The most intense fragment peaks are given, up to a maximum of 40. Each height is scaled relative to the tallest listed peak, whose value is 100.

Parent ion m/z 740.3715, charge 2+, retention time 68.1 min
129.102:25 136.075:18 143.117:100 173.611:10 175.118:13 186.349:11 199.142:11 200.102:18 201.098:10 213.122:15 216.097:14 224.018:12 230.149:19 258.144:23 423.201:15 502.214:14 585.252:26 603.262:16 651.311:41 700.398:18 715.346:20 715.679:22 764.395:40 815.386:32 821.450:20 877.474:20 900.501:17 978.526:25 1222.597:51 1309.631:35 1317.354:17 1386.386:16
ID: (cam)-LSDETLIDIM(ox)TR
Chance of being right: 85%
Other contenders: other, probability 15%
Modifications: carbamidomethylation on the N-terminus and oxidation on M10
Precursor mass error: -0.1 ppm
Intensity explained: 61%
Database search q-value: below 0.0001
Protein: Hexokinase-1 (HK1, P19367)
Position in protein: 31-42
Organism: Homo sapiens
Neutral mass: 1478.728 Da
Residues whose order the peaks leave open: D3-E4, D8-I9, M10-T11
Ions assigned: 143.117 (a1), 175.118 (y1), 230.149 (a2), 258.144 (b2), 423.201 (y3), 502.214 (b4), 585.252 (b5-H2O), 603.262 (b5), 651.311 (y5), 700.398 (y6-CH4SO), 764.395 (y6), 877.474 (y7), 978.526 (y8), 1222.597 (y10), 1309.631 (y11)

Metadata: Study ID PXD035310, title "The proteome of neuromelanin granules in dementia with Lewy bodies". Sample organism: Homo sapiens. Cleavage enzyme: trypsin. Measured on Orbitrap Fusion Lumos (HCD).